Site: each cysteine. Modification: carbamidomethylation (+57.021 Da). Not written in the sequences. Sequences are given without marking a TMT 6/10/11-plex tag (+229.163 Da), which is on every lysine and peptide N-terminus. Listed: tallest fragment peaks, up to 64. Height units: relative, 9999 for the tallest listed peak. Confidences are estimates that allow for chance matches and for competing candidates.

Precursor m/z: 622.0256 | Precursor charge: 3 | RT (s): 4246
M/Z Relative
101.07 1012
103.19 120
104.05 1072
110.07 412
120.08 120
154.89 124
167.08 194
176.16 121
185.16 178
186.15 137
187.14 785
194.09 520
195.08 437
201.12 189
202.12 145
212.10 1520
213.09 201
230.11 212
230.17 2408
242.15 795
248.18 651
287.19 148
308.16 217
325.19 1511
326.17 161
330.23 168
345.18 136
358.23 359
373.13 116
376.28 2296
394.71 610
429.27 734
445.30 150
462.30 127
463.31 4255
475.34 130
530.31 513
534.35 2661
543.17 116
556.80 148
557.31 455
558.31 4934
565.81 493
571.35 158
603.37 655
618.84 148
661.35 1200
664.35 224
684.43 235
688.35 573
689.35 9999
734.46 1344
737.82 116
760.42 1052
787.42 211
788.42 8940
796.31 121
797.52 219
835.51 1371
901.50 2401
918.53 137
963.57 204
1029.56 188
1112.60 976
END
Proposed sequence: GAAEMVLQTISASK
Assignment confidence: 0.99
PTMs: only the fixed ones | Elemental formula: C75[13C]8H144N18[15N]2O25S | Intensity explained: 83% | Bonds covered: 12 of 13 | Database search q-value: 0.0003 | Protein's organism: Mus musculus | Observed mass: 1863.055 Da
Matched peaks: 101.07: imm Q | 104.05: imm M | 201.12: IS internal | 202.12: QT-28 internal | 212.10: QT-18 internal | 230.11: QT internal | 230.17: whole tag | 242.15: LQ internal | 287.19: b1 | 330.23: a2 | 358.23: b2 | 376.28: y1 | 429.27: b3 | 445.30: y2-18 | 463.31: y2 | 530.31: y8-17^2+ | 534.35: y3 | 558.31: b4 | 603.37: y4-18 | 661.35: a5 | 689.35: b5 | 734.46: y5 | 760.42: a6 | 788.42: b6 | 835.51: y6 | 901.50: b7 | 963.57: y7 | 1029.56: b8 | 1112.60: b9-18

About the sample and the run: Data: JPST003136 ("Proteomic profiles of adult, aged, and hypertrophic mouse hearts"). The biological source of the sample is Mus musculus. The proteins were cleaved with trypsin. Fragmentation was carried out by HCD, with Q Exactive as the instrument.